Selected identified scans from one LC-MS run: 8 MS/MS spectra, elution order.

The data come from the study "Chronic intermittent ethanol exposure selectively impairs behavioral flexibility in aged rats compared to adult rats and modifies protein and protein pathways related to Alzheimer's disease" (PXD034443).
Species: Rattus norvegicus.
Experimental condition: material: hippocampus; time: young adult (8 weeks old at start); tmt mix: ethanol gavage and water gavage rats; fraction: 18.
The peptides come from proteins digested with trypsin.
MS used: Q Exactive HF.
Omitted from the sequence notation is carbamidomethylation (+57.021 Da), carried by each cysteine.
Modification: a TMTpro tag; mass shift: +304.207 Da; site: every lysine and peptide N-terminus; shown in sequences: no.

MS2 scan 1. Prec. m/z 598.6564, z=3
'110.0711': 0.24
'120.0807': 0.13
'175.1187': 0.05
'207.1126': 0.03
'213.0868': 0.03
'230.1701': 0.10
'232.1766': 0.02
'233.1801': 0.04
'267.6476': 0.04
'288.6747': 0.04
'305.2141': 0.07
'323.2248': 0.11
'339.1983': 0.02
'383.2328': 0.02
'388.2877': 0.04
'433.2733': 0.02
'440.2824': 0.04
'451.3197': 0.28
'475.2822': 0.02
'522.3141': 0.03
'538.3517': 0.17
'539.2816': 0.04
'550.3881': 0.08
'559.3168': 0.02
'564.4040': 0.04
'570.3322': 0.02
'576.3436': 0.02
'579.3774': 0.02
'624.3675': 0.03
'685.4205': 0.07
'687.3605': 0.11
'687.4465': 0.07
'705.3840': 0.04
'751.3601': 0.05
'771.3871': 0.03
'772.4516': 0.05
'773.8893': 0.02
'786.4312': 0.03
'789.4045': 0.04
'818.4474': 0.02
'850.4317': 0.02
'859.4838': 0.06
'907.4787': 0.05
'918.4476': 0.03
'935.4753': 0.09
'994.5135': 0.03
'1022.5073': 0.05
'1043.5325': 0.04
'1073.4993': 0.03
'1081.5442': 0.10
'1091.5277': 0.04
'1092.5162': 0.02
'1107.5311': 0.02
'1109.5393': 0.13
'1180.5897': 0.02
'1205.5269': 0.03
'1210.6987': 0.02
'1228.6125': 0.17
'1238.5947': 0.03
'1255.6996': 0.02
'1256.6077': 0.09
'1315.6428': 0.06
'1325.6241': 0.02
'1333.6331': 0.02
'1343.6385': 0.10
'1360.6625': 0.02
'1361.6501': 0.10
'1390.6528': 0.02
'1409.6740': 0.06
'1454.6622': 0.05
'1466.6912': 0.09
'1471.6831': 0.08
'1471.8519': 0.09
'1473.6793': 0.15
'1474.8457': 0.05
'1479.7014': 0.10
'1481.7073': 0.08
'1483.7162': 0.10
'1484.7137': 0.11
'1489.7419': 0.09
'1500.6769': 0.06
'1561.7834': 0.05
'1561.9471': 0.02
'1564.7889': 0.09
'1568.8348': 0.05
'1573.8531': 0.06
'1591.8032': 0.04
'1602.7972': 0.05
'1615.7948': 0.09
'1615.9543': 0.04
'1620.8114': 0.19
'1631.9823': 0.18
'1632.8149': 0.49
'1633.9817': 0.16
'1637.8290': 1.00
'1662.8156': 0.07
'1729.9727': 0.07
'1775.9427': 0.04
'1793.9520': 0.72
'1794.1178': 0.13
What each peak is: 451.3197 y1 | 538.3517 y2 | 685.4205 y3 | 772.4516 y4 | 859.4838 y5 | 1333.6331 y9 | 576.3436 b2 | 288.6747 b2++ | 705.3840 b3 | 935.4753 b5 | 1022.5073 b6 | 1109.5393 b7 | 1256.6077 b8 | 1343.6385 b9 | 1315.6428 y9-H2O | 559.3168 b2-NH3 | 789.4045 b4-NH3 | 918.4476 b5-NH3 | 1091.5277 b7-H2O | 1092.5162 b7-NH3 | 1238.5947 b8-H2O | 1325.6241 b9-H2O | 907.4787 a5 | 994.5135 a6 | 1081.5442 a7 | 1228.6125 a8 | 1793.9520 precursor | 120.0807 immonium F | 305.2141 whole tag
Peptide: RDETESSFSK (0.99)
Bond coverage: 8 of 9 | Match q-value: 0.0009 | Source protein: Pleckstrin homology and RhoGEF domain containing G1 (Plekhg1, A0ABK0LJM1) | Residues whose order the peaks leave open: T4-E5

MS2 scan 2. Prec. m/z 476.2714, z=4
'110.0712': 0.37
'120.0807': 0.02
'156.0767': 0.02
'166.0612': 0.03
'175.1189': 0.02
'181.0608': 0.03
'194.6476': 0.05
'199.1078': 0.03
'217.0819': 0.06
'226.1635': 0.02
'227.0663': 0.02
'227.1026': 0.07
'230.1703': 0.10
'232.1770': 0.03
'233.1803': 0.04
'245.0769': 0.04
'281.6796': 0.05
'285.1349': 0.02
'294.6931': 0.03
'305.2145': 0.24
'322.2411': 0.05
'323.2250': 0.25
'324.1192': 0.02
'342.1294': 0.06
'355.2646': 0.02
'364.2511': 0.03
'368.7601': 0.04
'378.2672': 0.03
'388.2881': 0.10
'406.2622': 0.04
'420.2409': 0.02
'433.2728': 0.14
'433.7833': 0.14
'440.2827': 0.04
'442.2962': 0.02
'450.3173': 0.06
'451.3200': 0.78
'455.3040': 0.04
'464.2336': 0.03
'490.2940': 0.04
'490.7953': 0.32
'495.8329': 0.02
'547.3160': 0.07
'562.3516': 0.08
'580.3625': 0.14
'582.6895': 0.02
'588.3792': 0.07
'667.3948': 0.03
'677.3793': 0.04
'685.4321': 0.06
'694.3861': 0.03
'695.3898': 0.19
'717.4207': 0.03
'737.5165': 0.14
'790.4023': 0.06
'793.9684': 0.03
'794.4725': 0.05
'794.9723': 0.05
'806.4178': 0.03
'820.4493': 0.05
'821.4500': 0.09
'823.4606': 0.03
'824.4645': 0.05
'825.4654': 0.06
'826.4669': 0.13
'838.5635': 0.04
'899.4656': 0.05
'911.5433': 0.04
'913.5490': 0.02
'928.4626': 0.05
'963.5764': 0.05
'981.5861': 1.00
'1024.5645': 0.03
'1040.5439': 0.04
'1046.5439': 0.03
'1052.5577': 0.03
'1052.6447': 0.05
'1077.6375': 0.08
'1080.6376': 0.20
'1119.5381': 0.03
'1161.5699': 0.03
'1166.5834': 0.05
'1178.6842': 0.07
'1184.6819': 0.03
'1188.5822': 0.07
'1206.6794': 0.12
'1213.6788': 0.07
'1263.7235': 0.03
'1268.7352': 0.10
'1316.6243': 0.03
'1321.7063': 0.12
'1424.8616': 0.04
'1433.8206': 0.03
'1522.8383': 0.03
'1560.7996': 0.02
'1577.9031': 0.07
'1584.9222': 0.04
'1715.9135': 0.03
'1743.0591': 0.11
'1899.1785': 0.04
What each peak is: 451.3200 y1 | 226.1635 y1++ | 580.3625 y2 | 695.3898 y3 | 737.5165 b1 | 433.7833 b2++ | 981.5861 b3 | 562.3516 y2-H2O | 281.6796 y2-H2O++ | 677.3793 y3-H2O | 806.4178 y4-H2O | 963.5764 b3-H2O | 838.5635 a2 | 324.1192 EDP-H2O internal | 342.1294 EDP internal | 305.2145 whole tag
Peptide: KEDPEDEK (0.99)
Bond coverage: 6 of 7 | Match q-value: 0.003 | Source protein: Calpastatin (Cast, P27321) | Residues whose order the peaks leave open: P4-E5

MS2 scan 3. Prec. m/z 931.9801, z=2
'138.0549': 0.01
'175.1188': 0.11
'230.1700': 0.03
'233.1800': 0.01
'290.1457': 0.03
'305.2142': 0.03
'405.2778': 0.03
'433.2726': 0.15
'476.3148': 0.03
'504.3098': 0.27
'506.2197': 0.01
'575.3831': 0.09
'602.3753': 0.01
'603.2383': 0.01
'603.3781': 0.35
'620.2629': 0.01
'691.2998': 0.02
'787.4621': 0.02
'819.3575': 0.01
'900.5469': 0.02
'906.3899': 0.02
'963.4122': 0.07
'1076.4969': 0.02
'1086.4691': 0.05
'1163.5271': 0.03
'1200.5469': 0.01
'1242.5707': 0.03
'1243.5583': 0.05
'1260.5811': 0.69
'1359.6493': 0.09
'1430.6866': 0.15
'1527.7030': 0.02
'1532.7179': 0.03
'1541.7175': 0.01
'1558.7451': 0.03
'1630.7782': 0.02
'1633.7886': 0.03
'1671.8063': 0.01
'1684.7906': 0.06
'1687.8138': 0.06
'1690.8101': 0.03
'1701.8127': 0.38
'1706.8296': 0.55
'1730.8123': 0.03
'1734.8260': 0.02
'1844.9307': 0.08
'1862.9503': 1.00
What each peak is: 175.1188 y1 | 290.1457 y2 | 506.2197 y4 | 620.2629 y5 | 691.2998 y6 | 819.3575 y7 | 906.3899 y8 | 963.4122 y9 | 1076.4969 y10 | 1163.5271 y11 | 1260.5811 y12 | 1359.6493 y13 | 1430.6866 y14 | 433.2726 b1 | 504.3098 b2 | 603.3781 b3 | 787.4621 b5 | 900.5469 b6 | 603.2383 y5-NH3 | 1242.5707 y12-H2O | 1243.5583 y12-NH3 | 1671.8063 b14-NH3 | 405.2778 a1 | 476.3148 a2 | 575.3831 a3 | 1862.9503 precursor | 305.2142 whole tag
Peptide: QAVPSIGSQANSEDR (0.99)
Bond coverage: 13 of 14 | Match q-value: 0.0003 | Source protein: Cyclin-dependent kinase inhibitor 1B (Cdkn1b, A0ABK0LCD0) | Residues whose order the peaks leave open: S12-E13

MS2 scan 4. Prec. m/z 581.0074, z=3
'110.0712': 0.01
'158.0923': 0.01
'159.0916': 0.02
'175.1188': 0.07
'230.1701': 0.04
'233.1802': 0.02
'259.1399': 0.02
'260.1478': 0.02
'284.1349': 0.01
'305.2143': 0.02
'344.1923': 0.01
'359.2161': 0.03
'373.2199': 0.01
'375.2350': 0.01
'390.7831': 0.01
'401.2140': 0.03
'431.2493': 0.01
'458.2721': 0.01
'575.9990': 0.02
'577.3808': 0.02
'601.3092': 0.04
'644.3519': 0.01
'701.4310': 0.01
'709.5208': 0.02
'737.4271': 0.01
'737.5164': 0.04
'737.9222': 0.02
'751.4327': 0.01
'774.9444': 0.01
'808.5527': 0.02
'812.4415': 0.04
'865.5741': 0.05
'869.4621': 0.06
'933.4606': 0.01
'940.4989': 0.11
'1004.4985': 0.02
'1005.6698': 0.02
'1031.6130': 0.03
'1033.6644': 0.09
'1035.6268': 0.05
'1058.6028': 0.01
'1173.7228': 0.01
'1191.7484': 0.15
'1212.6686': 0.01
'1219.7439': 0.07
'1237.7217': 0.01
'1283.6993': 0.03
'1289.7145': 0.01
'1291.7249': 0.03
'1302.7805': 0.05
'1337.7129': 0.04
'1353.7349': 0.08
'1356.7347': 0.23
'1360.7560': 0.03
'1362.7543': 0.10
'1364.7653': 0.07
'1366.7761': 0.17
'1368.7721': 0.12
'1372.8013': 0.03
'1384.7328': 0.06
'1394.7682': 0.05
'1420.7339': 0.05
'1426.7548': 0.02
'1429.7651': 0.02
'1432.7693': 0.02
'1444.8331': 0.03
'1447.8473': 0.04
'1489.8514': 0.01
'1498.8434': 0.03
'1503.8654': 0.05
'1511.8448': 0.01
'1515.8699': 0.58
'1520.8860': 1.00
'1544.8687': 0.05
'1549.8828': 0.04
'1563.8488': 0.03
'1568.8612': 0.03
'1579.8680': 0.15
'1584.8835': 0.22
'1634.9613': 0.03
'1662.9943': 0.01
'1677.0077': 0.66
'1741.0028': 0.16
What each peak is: 175.1188 y1 | 375.2350 y3 | 933.4606 y8 | 1004.4985 y9 | 737.5164 b1 | 808.5527 b2 | 865.5741 b3 | 1033.6644 b5 | 1219.7439 b6 | 1366.7761 b7 | 158.0923 y1-NH3 | 259.1399 y2-NH3 | 458.2721 y4-CH4SO | 644.3519 y5-CH4SO | 812.4415 y7-CH4SO | 869.4621 y8-CH4SO | 940.4989 y9-CH4SO | 1302.7805 b7-CH4SO | 1447.8473 b8-H2O | 774.9444 b9-H2O++ | 709.5208 a1 | 1005.6698 a5 | 1191.7484 a6 | 1741.0028 precursor | 159.0916 immonium W | 305.2143 whole tag
Peptide: KAGPAWM(ox)VTR (0.90)
Bond coverage: 7 of 9 | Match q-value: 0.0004 | Source protein: Microtubule-associated protein 6 (Map6, Q63560) | Residues whose order the peaks leave open: P4-A5, V8-T9

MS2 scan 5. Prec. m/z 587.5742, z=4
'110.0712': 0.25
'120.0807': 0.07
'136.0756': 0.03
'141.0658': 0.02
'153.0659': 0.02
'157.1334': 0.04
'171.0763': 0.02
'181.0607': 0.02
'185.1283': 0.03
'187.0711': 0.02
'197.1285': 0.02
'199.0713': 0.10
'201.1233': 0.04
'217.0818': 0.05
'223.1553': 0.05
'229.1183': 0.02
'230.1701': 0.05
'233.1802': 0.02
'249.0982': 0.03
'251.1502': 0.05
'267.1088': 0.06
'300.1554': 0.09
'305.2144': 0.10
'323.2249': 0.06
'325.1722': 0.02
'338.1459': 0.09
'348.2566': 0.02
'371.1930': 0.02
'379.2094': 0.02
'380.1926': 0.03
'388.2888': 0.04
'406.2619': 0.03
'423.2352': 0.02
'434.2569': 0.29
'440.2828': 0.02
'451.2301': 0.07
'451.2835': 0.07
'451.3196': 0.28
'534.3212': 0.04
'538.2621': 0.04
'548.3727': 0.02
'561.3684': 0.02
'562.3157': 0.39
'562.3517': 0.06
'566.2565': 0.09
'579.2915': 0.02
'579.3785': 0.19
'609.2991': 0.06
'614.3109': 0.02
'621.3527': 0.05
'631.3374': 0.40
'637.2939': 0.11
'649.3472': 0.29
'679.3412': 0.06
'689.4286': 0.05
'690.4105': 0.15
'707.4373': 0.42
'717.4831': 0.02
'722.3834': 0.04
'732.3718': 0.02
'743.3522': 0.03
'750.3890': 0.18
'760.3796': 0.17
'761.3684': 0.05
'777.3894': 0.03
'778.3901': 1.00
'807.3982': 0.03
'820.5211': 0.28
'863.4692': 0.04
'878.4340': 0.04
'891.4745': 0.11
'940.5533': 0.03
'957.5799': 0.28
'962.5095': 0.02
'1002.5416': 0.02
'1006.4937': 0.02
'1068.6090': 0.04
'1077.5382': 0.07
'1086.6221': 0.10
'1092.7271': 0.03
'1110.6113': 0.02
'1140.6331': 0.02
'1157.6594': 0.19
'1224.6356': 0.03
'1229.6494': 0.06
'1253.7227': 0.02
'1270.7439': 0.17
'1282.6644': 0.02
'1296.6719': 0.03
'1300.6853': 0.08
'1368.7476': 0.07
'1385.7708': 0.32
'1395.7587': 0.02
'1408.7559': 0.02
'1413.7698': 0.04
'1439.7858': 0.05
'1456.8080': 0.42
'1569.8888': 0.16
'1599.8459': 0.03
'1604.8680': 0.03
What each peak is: 451.3196 y1 | 579.3785 y2 | 707.4373 y3 | 820.5211 y4 | 957.5799 y5 | 1086.6221 y6 | 1157.6594 y7 | 1270.7439 y8 | 1385.7708 y9 | 1456.8080 y10 | 1569.8888 y11 | 434.2569 b1 | 562.3157 b2 | 649.3472 b3 | 778.3901 b4 | 891.4745 b5 | 962.5095 b6 | 1077.5382 b7 | 561.3684 y2-H2O | 562.3517 y2-NH3 | 689.4286 y3-H2O | 690.4105 y3-NH3 | 940.5533 y5-NH3 | 1068.6090 y6-H2O | 1140.6331 y7-NH3 | 1253.7227 y8-NH3 | 1368.7476 y9-NH3 | 1439.7858 y10-NH3 | 631.3374 b3-H2O | 760.3796 b4-H2O | 761.3684 b4-NH3 | 406.2619 a1 | 534.3212 a2 | 621.3527 a3 | 157.1334 LA-CO internal | 185.1283 LA internal | 187.0711 AD internal | 199.0713 SE-H2O internal | 201.1233 DL-CO internal | 217.0818 SE internal | 223.1553 HI-CO internal | 229.1183 DL internal | 249.0982 EH-H2O internal | 251.1502 HI internal | 267.1088 EH internal | 300.1554 LAD internal | 338.1459 AEH internal | 371.1930 ADLA internal | 379.2094 HIQ internal | 380.1926 EHI internal | 451.2301 LAEH internal | 110.0712 immonium H | 305.2144 whole tag
Peptide: EQSELADLAEHIQQK (0.99)
Bond coverage: 14 of 14 | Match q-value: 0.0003 | Source protein: Conserved oligomeric Golgi complex subunit 3 (Cog3, A0ABK0LEZ8) | Residues whose order the peaks leave open: none

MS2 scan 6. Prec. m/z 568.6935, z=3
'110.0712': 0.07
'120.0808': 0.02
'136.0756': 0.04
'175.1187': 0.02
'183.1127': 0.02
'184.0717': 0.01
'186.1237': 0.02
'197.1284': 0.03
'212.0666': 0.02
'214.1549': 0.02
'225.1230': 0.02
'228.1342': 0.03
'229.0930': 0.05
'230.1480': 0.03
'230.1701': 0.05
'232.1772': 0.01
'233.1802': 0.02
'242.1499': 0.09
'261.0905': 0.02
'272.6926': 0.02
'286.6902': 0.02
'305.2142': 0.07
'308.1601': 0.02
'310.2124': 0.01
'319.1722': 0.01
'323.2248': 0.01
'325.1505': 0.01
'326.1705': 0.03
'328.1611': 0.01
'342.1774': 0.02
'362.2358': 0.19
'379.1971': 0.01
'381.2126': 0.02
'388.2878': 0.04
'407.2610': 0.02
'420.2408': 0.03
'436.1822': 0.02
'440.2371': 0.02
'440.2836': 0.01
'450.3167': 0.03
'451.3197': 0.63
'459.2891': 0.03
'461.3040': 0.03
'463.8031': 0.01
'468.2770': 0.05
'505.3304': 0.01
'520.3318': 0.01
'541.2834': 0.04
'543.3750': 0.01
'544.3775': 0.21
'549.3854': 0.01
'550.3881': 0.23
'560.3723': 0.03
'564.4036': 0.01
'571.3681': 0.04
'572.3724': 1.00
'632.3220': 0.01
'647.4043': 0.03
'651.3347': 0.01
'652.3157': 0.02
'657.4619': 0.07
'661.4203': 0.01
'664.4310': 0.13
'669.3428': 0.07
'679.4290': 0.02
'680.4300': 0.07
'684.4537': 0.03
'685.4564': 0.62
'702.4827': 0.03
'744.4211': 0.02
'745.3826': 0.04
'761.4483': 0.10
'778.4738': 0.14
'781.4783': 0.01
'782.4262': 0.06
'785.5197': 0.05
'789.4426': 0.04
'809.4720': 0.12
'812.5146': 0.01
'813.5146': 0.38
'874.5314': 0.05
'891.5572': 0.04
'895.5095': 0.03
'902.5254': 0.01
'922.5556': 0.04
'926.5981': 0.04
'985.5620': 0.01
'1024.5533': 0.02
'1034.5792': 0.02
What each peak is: 451.3197 y1 | 550.3881 y2 | 664.4310 y3 | 778.4738 y4 | 891.5572 y5 | 362.2358 b1 | 459.2891 b2 | 572.3724 b3 | 685.4564 b4 | 813.5146 b5 | 926.5981 b6 | 647.4043 y3-NH3 | 761.4483 y4-NH3 | 874.5314 y5-NH3 | 544.3775 a3 | 657.4619 a4 | 785.5197 a5 | 214.1549 LQ-CO internal | 228.1342 LN internal | 229.0930 NN internal | 242.1499 LQ internal | 328.1611 NNV internal | 342.1774 LNN internal | 305.2142 whole tag
Peptide: GPILQLNNVK (0.99)
Bond coverage: 9 of 9 | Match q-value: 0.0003 | Source protein: Cell surface glycoprotein MUC18 (Mcam, Q9EPF2) | Residues whose order the peaks leave open: none

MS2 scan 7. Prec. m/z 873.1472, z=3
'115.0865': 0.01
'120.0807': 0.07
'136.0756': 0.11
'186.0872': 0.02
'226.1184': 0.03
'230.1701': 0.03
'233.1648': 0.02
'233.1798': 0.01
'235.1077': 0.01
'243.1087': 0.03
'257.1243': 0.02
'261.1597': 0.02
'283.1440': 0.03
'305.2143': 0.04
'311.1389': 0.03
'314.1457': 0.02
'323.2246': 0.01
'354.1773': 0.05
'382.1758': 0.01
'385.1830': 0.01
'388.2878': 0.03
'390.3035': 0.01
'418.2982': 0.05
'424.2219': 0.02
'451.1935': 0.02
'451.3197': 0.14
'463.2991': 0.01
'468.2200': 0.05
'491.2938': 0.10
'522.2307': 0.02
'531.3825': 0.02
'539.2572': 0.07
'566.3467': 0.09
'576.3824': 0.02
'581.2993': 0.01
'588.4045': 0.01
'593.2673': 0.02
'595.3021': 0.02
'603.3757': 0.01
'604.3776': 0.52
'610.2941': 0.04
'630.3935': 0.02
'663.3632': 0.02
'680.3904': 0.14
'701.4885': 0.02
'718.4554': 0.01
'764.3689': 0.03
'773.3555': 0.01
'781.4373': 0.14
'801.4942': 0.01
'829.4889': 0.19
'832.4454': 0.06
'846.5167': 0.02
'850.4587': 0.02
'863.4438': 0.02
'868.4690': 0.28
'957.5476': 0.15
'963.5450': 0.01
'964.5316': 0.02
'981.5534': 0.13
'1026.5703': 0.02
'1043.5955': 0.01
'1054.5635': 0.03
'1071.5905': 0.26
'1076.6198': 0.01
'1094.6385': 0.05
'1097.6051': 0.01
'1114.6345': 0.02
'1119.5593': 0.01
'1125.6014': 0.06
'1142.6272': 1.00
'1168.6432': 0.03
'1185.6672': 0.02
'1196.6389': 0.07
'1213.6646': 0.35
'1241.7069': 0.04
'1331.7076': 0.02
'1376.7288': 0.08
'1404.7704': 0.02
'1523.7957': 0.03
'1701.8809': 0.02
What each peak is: 451.3197 y1 | 566.3467 y2 | 680.3904 y3 | 781.4373 y4 | 868.4690 y5 | 981.5534 y6 | 1094.6385 y7 | 1241.7069 y8 | 1404.7704 y9 | 491.2938 b1 | 604.3776 b2 | 829.4889 b4 | 957.5476 b5 | 1071.5905 b6 | 1142.6272 b7 | 1213.6646 b8 | 1376.7288 b9 | 1523.7957 b10 | 663.3632 y3-NH3 | 850.4587 y5-H2O | 963.5450 y6-H2O | 964.5316 y6-NH3 | 1076.6198 y7-H2O | 1054.5635 b6-NH3 | 1125.6014 b7-NH3 | 1196.6389 b8-NH3 | 463.2991 a1 | 576.3824 a2 | 801.4942 a4 | 1043.5955 a6 | 1114.6345 a7 | 1185.6672 a8 | 186.0872 NA internal | 226.1184 PQ internal | 233.1648 FL-CO internal | 235.1077 AY internal | 243.1087 QN internal | 257.1243 QQ internal | 261.1597 FL internal | 283.1440 YF-CO internal | 311.1389 YF internal | 314.1457 QNA internal | 354.1773 PQQ internal | 382.1758 AYF internal | 385.1830 QNAA internal | 424.2219 YFL internal | 468.2200 PQQN internal | 539.2572 PQQNA internal | 610.2941 PQQNAA internal | 120.0807 immonium F | 136.0756 immonium Y | 305.2143 whole tag
Peptide: WLPQQNAAYFLLSTNDK (0.99)
Bond coverage: 15 of 16 | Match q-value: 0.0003 | Source protein: Serine/threonine-protein phosphatase 2A 55 kDa regulatory subunit B beta isoform (Ppp2r2b, P36877) | Residues whose order the peaks leave open: P3-Q4

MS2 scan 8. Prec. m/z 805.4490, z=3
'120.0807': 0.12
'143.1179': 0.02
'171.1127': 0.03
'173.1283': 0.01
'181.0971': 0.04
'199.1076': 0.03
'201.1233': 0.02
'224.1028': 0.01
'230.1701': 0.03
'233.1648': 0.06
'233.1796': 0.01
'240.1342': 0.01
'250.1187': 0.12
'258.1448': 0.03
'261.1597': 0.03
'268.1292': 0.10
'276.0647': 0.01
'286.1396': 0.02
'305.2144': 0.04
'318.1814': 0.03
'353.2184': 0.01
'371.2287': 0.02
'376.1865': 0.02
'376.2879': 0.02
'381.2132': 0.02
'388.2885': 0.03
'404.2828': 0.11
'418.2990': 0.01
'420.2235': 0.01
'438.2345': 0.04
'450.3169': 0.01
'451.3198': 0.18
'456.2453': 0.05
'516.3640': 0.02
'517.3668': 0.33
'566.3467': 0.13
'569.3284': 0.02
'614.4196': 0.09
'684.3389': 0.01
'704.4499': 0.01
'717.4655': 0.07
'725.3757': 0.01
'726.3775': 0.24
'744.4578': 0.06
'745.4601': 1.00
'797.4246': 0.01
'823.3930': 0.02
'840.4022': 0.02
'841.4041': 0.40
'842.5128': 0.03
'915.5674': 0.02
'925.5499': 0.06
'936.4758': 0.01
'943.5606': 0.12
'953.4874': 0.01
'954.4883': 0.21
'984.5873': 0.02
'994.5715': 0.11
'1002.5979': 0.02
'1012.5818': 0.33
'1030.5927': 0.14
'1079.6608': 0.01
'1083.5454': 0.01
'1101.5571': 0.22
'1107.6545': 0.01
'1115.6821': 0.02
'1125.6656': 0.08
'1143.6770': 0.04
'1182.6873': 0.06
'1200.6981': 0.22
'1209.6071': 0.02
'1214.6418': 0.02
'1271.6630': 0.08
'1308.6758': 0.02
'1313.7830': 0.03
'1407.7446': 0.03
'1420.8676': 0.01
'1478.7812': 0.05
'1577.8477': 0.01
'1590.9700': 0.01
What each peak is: 451.3198 y1 | 566.3467 y2 | 726.3775 y3 | 841.4041 y4 | 954.4883 y5 | 1101.5571 y6 | 1214.6418 y7 | 1271.6630 y8 | 404.2828 b1 | 517.3668 b2 | 614.4196 b3 | 745.4601 b4 | 842.5128 b5 | 943.5606 b6 | 1030.5927 b7 | 1143.6770 b8 | 1200.6981 b9 | 1313.7830 b10 | 823.3930 y4-H2O | 936.4758 y5-H2O | 1083.5454 y6-H2O | 925.5499 b6-H2O | 1012.5818 b7-H2O | 1125.6656 b8-H2O | 1182.6873 b9-H2O | 376.2879 a1 | 717.4655 a4 | 915.5674 a6 | 1002.5979 a7 | 1115.6821 a8 | 143.1179 IG-CO internal | 171.1127 IG internal | 173.1283 SI-CO internal | 181.0971 PT-H2O internal | 199.1076 PT internal | 201.1233 SI internal | 233.1648 IF-CO internal | 240.1342 SIG-H2O internal | 258.1448 SIG internal | 261.1597 IF internal | 268.1292 PTS-H2O internal | 276.0647 DC internal | 286.1396 PTS internal | 318.1814 GIF internal | 371.2287 SIGI internal | 376.1865 FLD internal | 456.2453 PTSIG internal | 569.3284 PTSIGI internal | 120.0807 immonium F | 305.2144 whole tag
Peptide: VLPMPTSIGIFLDCDK (0.99)
Bond coverage: 15 of 15 | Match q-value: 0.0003 | Source protein: RING-type E3 ubiquitin transferase (Trim36, F1LY63) | Residues whose order the peaks leave open: none